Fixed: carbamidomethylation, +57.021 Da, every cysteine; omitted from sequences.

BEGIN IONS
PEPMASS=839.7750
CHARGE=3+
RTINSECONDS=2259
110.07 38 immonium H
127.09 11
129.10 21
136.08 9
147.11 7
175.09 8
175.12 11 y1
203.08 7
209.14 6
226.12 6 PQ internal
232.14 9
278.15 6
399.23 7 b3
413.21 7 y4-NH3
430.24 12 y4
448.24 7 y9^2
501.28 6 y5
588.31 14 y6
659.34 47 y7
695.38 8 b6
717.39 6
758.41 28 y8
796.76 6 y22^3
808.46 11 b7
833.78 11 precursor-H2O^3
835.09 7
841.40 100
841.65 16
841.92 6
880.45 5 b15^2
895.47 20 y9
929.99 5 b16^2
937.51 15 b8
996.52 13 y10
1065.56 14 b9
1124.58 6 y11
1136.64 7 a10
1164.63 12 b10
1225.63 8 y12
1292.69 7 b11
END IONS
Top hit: EIRPQAIEQVQTQTHVASAPASR
ID confidence: 0.99
Calculated mass: 2516.3095 Da | Error: -2.5 ppm | Explained intensity: 60% | From protein: AT-rich interactive domain-containing protein 2 (ARID2, Q68CP9) | Residues: 480-502 | Species: Homo sapiens | Measured neutral mass: 2516.303 Da | Peptide ends: one end was not made by the enzyme | Order taken from the database: I2-R3, P4-A6, P20-S22

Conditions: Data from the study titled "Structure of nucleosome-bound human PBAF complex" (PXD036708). Biological source: Homo sapiens. Sample details: strain: Expi293F; material: purified recombinant PBAF complex bound to acetylated nucleosome; treatment: DSS cross-linking with ADP-BeF3. Proteins were subjected to digestion with trypsin. Run on Q Exactive, fragmented with HCD.